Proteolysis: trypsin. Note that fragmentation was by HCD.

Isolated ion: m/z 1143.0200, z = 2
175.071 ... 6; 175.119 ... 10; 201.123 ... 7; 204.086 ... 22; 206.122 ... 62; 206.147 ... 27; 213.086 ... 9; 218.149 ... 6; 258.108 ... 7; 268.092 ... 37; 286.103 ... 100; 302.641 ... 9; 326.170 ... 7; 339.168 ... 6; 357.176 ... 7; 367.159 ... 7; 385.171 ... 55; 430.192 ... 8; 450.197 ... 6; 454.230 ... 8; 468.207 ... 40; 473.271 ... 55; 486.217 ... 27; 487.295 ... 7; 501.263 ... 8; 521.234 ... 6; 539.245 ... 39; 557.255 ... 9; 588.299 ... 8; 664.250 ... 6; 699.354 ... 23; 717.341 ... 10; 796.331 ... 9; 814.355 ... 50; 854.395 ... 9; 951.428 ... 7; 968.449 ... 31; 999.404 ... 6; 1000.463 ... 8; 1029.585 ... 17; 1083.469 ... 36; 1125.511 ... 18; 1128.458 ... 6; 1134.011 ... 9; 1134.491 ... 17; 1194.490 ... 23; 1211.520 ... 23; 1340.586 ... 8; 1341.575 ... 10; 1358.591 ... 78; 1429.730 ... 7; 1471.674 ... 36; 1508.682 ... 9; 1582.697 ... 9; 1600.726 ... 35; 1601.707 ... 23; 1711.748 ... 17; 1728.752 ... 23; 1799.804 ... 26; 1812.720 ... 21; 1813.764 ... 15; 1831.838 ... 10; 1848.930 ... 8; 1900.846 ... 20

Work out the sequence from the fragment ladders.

Precursor at m/z 1143.0200 and 2+, hence neutral mass 2284.025 Da.

Reading the y ions from the C-terminus, with water plus a proton (19.018) as the start:
y2 218.149: +199.131 = a gap consistent with A + K
y 473.271: +255.122 = a stretch that the mass alone does not identify
y 588.299: +115.028 = D
y 717.341: +129.042 = E
y 854.395: +137.054 = H
y 968.449: +114.054 = N
y 1083.469: +115.020 = D
y 1211.520: +128.051 = Q
y 1358.591: +147.071 = F
y 1471.674: +113.083 = L/I
y 1600.726: +129.052 = E
y 1799.804: +199.078 = a gap consistent with A + Q
y 1900.846: +101.042 = T
From the last y ion up to MH+: 384.19 = a stretch that the mass alone does not identify

b series (read from the N-terminus; start 1.007, a proton):
b 286.103: +285.096 = a stretch that the mass alone does not identify
b 385.171: +99.068 = V
b 486.217: +101.046 = T
b 557.255: +71.038 = A
b 814.355: +257.100 = a gap consistent with A + W, or C(+57.02) + P, or E + Q

Between the cleavages of b 557.255 and y 1600.726, by the precursor mass: 128.06 = Q

Sequence with mass gaps: (285.096 Da)VTAQELFQDNHED(255.122 Da)(199.131 Da). Each L may be isoleucine.

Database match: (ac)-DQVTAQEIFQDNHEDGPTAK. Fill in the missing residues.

(ac)-DQ weighs 285.096, for the gap of 285.096.
GPT weighs 255.122, for the gap of 255.122.
AK weighs 199.132, for the gap of 199.131.
The whole peptide comes to 2284.024 Da, against 2284.025 measured.

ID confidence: 99%
Peaks accounted for:
218.149 → y2
473.271 → y5
588.299 → y6
717.341 → y7
854.395 → y8
968.449 → y9
1083.469 → y10
1211.520 → y11
1358.591 → y12
1471.674 → y13
1600.726 → y14
1728.752 → y15
1799.804 → y16
1900.846 → y17
1000.463 → y18 2+
286.103 → b2
385.171 → b3
486.217 → b4
557.255 → b5
814.355 → b7
201.123 → y2-NH3
951.428 → y9-NH3
1194.490 → y11-NH3
1340.586 → y12-H2O
1341.575 → y12-NH3
1582.697 → y14-H2O
1711.748 → y15-NH3
268.092 → b2-H2O
367.159 → b3-H2O
468.207 → b4-H2O
539.245 → b5-H2O
258.108 → a2
357.176 → a3
1134.011 → prec-H2O 2+
1134.491 → prec-NH3 2+
430.192 → internal TAQE